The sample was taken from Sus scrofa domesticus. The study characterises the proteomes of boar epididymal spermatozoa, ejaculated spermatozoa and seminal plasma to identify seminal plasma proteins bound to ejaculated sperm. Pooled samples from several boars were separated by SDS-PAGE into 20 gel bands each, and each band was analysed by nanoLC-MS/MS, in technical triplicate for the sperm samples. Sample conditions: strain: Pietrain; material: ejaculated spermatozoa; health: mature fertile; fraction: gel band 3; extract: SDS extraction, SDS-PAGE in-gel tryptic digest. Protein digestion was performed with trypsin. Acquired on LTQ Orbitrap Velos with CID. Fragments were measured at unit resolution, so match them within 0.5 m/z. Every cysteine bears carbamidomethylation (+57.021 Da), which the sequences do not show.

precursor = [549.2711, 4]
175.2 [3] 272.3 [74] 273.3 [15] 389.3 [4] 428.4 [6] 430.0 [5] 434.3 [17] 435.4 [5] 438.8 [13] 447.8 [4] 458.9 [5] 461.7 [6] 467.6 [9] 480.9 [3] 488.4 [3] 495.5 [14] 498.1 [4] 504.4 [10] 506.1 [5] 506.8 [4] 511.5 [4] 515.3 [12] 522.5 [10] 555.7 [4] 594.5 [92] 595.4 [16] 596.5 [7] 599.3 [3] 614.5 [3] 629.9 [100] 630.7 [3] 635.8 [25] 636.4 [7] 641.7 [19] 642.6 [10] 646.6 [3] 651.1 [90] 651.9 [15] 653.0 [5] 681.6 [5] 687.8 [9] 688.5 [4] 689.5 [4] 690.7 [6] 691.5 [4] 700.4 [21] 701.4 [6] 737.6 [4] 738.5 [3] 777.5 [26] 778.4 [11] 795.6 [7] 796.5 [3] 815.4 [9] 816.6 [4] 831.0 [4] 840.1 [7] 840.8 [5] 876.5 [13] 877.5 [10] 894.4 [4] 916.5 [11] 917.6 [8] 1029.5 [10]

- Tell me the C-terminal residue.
  Residue: arginine (R).

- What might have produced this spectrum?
  - EGEKTSYVLTDRLGEEDPR, probability 99%

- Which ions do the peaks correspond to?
  175.2,y1
272.3,y2
434.3,y11^3
447.8,b8^2
495.5,b9-H2O^2
504.4,b9^2
594.5,y10^2
641.7,b17^3 or y11-H2O^2
651.1,y11^2
700.4,y12^2
777.5,b7-H2O
778.4,b7-H2O 13C
815.4,y7
816.6,y7 13C
840.1,b15^2
894.4,b8

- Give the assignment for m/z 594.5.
  Peak at m/z 594.5, assigned y10^2: the last 10 residues (TDRLGEEDPR), charge 2+.

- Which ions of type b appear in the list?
  b8, b9 and b15.